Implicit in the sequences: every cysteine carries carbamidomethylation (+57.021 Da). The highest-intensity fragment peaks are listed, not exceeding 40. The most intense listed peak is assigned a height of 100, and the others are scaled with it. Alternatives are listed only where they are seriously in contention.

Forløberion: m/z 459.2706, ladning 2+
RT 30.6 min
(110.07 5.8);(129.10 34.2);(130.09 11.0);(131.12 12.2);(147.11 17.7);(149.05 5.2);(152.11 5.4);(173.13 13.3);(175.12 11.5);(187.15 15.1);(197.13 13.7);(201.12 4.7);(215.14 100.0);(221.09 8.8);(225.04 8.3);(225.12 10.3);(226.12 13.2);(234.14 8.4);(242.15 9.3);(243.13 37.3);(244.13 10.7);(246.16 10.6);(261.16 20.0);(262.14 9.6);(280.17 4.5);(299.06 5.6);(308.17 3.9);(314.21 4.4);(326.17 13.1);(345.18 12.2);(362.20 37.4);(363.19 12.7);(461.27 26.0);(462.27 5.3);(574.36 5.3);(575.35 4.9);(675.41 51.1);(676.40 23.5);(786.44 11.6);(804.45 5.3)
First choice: LQ[Deamidated]TLVTNK, 99%
Modifications: deamidation on Q2
Formula: C40H72N10O14
Precursor error: +4.0 ppm
Matched intensity: 68%
Bond coverage: 7 of 7
From protein: Cyclic AMP-responsive element-binding protein 3-like protein 1 (CREB3L1, Q96BA8)
Taxon: Homo sapiens
Observed mass: 916.527 Da
Residues whose order the peaks leave open: none
Ions assigned: 129.10: y1-H2O, 130.09: y1-NH3, 147.11: y1, 173.13: VT-CO internal, 201.12: VT internal, 215.14: a2, 225.12: b2-H2O, 243.13: b2, 244.13: y2-NH3, 261.16: y2, 314.21: TLV internal, 326.17: b3-H2O, 345.18: y3-NH3, 362.20: y3, 461.27: y4, 574.36: y5, 675.41: y6, 786.44: y7-H2O, 804.45: y7

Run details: Taxonomy: Homo sapiens. The digestion used trypsin. Fragmentation by HCD.